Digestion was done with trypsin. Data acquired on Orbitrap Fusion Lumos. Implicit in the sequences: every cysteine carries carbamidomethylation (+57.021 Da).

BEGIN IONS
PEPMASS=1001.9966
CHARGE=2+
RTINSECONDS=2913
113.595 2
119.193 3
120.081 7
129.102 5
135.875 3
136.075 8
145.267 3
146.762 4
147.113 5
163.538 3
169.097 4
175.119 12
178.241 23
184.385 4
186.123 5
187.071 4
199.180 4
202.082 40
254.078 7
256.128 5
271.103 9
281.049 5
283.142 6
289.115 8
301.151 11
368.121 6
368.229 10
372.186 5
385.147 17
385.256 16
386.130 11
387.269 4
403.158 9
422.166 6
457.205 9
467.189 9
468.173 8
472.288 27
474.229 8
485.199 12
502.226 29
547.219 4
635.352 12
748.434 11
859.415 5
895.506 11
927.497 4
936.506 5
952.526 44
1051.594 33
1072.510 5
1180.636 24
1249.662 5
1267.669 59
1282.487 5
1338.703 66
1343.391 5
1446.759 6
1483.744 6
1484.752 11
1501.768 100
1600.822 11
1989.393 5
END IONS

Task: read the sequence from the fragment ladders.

The precursor ion (m/z 1001.9966, charge 2+) has a neutral mass of 2001.979 Da.

y ladder from the C-terminus, baseline water + proton = 19.018:
y1 175.119: +156.101 = R
y3 385.256: +210.137 = a gap, perhaps L/I + P
y4 472.288: +87.032 = S
y5 635.352: +163.064 = Y
y6 748.434: +113.082 = L/I
y7 895.506: +147.072 = F
y8 952.526: +57.020 = G
y9 1051.594: +99.068 = V
y10 1180.636: +129.042 = E
y11 1267.669: +87.033 = S
y12 1338.703: +71.034 = A
y13 1501.768: +163.065 = Y
Last y ion to MH+: 501.22 = an unresolved gap

Series: b; read from: N-terminus; start: a proton (1.007):
b2 202.082: +201.075 = a gap, perhaps N + S
b3 289.115: +87.033 = S
b4 403.158: +114.043 = N
b5 502.226: +99.068 = V

What the steps support is [201.075 Da]SNVYASEVGFLYS[210.137 Da]R; they leave the rest open. Any L could be I.

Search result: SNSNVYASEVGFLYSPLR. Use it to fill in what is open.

201.075: SN, 201.075 by calculation
210.137: PL, 210.137 by calculation
The whole peptide comes to 2001.980 Da, against 2001.979 measured.

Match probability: 0.99
Ions assigned:
120.081 → immonium F
136.075 → immonium Y
175.119 → y1
202.082 → b2
271.103 → b3-H2O
283.142 → SNV-H2O internal
289.115 → b3
301.151 → SNV internal
368.229 → y3-NH3
385.147 → b4-H2O
385.256 → y3
386.130 → b4-NH3
403.158 → b4
472.288 → y4
474.229 → a5
485.199 → b5-NH3
502.226 → b5
635.352 → y5
748.434 → y6
895.506 → y7
952.526 → y8
1051.594 → y9
1180.636 → y10
1249.662 → y11-H2O
1267.669 → y11
1338.703 → y12
1484.752 → y13-NH3
1501.768 → y13